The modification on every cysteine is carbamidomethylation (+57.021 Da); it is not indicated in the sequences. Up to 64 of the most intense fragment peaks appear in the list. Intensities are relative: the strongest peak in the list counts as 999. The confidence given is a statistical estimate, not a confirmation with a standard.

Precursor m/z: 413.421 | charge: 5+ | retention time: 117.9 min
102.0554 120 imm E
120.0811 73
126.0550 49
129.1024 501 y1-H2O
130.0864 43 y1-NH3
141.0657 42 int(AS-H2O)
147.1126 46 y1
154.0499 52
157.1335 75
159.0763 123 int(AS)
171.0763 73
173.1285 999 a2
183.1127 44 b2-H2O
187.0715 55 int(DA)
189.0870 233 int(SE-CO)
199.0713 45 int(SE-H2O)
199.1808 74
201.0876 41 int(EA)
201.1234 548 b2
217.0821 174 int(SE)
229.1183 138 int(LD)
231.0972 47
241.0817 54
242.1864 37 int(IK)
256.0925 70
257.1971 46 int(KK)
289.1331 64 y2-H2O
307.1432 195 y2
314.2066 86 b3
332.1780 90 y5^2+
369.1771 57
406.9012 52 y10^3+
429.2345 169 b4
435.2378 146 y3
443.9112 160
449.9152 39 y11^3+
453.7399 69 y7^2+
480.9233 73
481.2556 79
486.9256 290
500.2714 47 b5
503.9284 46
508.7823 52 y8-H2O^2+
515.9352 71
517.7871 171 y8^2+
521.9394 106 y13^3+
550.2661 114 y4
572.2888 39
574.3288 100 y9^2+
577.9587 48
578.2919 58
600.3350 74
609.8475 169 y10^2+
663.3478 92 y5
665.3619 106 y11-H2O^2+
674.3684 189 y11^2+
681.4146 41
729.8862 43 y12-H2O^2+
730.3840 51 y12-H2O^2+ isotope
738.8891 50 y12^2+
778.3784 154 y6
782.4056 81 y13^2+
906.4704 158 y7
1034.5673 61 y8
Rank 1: SLLDASEEAIKKDLDKCK
P(correct): 0.99
Modifications: only the fixed ones
Chemical formula: C87H151N23O32S
Monoisotopic mass: 2062.0616 Da
Share of listed intensity explained: 79%
Bond coverage: 16 of 17
Taxon: Homo sapiens

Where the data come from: Sampled organism(s): Homo sapiens. Proteolysis was carried out with trypsin. Peptides were fragmented with HCD.